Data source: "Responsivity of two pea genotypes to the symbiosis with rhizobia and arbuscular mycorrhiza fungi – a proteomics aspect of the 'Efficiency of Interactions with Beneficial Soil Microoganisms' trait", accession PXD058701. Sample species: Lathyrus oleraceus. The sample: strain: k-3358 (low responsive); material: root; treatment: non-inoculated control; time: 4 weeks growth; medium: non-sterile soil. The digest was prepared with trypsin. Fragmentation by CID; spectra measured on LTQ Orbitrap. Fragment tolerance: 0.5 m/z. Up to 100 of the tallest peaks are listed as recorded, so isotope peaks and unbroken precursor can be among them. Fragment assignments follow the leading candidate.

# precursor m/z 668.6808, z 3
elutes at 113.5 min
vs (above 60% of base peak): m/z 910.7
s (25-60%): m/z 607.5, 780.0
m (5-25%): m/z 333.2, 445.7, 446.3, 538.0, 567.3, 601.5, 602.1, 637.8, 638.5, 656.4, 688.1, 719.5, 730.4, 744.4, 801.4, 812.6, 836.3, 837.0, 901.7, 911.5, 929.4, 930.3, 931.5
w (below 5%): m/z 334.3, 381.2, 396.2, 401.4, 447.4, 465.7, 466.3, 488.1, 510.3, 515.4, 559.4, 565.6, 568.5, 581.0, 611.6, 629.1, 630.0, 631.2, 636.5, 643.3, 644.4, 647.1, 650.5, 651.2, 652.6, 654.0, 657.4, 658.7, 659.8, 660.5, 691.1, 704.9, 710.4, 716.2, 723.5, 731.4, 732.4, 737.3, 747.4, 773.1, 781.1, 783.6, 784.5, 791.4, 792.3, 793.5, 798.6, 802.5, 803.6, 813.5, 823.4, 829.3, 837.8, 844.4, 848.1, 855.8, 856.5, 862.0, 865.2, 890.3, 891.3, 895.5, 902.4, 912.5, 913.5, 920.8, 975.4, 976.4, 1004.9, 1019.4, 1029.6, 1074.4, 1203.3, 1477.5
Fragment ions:
333.2: y3 +GEK
446.3: y4 +I
559.4: y5 +L
801.4: y7 +QN
401.4: y7²⁺
465.7: y8²⁺ +E
1029.6: y9 +V
515.4: y9²⁺
581.0: y10²⁺ +M
637.8: y11²⁺ +N
719.5: y12²⁺ +Y
812.6: y13²⁺ +W
862.0: y14²⁺ +V
910.7: y15²⁺ +P
381.2: b4
567.3: b5 +W
730.4: b6 +Y
844.4: b7 +N
975.4: b8 +M
538.0: b9²⁺ +V
602.1: b10²⁺ +E
723.5: b12²⁺ +QN
780.0: b13²⁺ +L
836.3: b14²⁺ +I
865.2: b15²⁺ +G
929.4: b16²⁺ +E
656.4: y6-NH3
913.5: y8-NH3
447.4: y4 13C
568.5: b5 13C
731.4: b6 13C
802.5: y7 13C
976.4: b8 13C
Likeliest peptide: ALPVWYNMVEQNLIGEK
Assignment confidence: 99%
Intensity explained: 54%
Backbone bonds with an ion: 14 of 16